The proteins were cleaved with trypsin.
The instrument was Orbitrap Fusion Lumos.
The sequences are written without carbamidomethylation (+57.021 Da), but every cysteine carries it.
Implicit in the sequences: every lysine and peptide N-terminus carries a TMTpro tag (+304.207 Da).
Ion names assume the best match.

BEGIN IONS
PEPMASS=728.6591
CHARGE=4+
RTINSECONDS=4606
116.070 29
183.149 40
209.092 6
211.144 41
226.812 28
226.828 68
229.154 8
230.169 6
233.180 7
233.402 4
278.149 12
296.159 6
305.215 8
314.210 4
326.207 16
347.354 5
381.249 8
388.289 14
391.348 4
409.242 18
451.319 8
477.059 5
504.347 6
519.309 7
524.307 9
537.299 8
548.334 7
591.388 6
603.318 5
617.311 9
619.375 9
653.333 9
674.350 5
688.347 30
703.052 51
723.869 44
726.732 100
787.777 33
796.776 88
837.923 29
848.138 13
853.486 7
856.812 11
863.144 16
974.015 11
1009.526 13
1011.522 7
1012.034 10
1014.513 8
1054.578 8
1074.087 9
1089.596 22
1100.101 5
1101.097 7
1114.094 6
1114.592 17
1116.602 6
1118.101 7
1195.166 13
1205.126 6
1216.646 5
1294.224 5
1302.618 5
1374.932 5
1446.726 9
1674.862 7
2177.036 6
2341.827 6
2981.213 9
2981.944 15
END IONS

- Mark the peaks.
  y1: 116.070
y2: 229.154
y3: 326.207
y5: 524.307
b2: 519.309
b7^2: 537.299
b8^2: 617.311
b10^2: 688.347
b11: 1446.726
b11^2: 723.869
b13^2: 837.923
b14^3: 703.052
b15^2: 1089.596
b15^3: 726.732
b17^3: 796.776
y2-H2O: 211.144
y4-H2O: 409.242
y6-H2O: 619.375
int(PTP-H2O): 278.149
int(PTP): 296.159
int(KA): 504.347
int(DK): 548.334
cleaved tag: 305.215

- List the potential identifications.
  VDRPTAECAAALDKAPLPTPLP (almost certain)